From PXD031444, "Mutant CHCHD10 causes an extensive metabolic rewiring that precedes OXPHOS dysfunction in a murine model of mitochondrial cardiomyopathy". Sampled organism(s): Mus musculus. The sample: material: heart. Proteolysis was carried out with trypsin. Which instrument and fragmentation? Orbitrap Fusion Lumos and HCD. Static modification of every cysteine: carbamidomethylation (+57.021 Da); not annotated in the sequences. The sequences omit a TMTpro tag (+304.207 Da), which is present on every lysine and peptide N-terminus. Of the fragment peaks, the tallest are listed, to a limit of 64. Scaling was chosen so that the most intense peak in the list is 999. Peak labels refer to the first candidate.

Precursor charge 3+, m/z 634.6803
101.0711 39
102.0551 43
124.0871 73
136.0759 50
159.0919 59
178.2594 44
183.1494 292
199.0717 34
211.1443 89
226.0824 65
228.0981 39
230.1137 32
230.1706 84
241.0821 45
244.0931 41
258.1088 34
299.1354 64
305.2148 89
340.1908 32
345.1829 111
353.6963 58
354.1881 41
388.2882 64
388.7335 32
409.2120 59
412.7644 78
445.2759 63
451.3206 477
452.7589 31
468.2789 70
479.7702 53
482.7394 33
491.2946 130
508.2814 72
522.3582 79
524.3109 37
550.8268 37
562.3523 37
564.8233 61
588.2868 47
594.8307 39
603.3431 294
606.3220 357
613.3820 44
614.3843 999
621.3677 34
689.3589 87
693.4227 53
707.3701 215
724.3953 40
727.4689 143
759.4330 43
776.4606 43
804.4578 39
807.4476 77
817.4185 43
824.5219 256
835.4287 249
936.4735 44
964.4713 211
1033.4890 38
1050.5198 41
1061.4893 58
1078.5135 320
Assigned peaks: 451.3206 is y1 +K, 614.3843 is y2 +Y, 727.4689 is y3 +I, 824.5219 is y4 +P, 412.7644 is y4++, 491.2946 is b1 +W, 606.3220 is b2 +D, 707.3701 is b3 +T, 835.4287 is b4 +Q, 964.4713 is b5 +E, 1078.5135 is b6 +N, 689.3589 is b3-H2O, 817.4185 is b4-H2O, 1061.4893 is b6-NH3, 936.4735 is a5, 1050.5198 is a6, 183.1494 is PI-CO internal, 211.1443 is PI internal, 226.0824 is EN-H2O internal, 230.1137 is TQ internal, 244.0931 is EN internal, 258.1088 is QE internal, 101.0711 is immonium Q, 102.0551 is immonium E, 136.0759 is immonium Y, 159.0919 is immonium W, 305.2148 is tag ion
Peptide matches:
1. WDTQENPIYK, probability 0.99
Modified residues: only the fixed ones
Elemental formula: C75[13C]14H134N16[15N]4O25
Calculated mass: 1901.0180 Da
Intensity explained: 68%
Protein: Isoform 2 of Integrin beta-1 (Itgb1, P09055-2)
Taxon: Mus musculus
Residues whose order the peaks leave open: none